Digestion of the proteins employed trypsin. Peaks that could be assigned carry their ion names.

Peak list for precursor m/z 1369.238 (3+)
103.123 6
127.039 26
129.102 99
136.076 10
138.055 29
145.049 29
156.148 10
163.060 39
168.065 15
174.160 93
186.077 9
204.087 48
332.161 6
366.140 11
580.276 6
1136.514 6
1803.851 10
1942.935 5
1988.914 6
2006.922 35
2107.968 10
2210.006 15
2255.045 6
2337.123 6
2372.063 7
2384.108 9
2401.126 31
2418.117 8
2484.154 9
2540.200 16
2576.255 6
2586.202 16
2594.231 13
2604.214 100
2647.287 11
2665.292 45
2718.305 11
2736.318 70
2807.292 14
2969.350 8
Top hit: none found